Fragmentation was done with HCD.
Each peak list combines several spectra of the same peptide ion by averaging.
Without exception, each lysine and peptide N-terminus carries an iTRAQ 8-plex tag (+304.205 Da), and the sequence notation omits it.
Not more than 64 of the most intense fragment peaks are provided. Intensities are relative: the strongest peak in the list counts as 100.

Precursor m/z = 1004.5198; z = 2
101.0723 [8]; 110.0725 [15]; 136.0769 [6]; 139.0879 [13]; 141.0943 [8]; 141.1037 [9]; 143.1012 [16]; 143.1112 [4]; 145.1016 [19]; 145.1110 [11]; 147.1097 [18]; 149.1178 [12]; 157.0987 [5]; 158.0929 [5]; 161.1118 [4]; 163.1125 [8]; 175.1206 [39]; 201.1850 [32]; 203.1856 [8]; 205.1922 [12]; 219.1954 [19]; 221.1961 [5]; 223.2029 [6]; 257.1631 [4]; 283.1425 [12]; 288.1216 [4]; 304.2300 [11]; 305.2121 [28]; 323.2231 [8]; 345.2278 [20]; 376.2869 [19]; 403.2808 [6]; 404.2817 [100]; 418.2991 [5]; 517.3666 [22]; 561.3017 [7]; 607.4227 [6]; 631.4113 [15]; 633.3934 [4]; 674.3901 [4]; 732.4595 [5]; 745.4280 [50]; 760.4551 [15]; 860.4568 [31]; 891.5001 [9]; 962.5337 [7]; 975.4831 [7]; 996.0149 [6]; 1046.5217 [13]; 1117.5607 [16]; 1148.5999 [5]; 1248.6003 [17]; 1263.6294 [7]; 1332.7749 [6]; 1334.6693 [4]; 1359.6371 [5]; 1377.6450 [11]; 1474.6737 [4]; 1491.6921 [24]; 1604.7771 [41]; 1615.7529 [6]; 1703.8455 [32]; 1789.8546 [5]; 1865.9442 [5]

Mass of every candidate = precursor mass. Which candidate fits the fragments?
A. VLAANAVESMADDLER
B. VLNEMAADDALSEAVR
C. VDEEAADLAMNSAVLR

Result: B, VLNEMAADDALSEAVR. Matched b and y ion counts: 5 for A, 22 for B and 3 for C.

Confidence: confident
Fragment annotation:
m/z 158.0929: y1-17
m/z 175.1206: y1
m/z 257.1631: y2-17
m/z 288.1216: int SEA
m/z 305.2121: tag ion
m/z 345.2278: y3
m/z 376.2869: a1
m/z 404.2817: b1
m/z 517.3666: b2
m/z 561.3017: y5
m/z 631.4113: b3
m/z 674.3901: y6
m/z 732.4595: a4
m/z 745.4280: y7
m/z 760.4551: b4
m/z 860.4568: y8
m/z 891.5001: b5
m/z 962.5337: b6
m/z 975.4831: y9
m/z 996.0149: prec-17^2
m/z 1046.5217: y10
m/z 1117.5607: y11
m/z 1148.5999: b8
m/z 1248.6003: y12
m/z 1263.6294: b9
m/z 1334.6693: b10
m/z 1359.6371: y13-18
m/z 1377.6450: y13
m/z 1474.6737: y14-17
m/z 1491.6921: y14
m/z 1604.7771: y15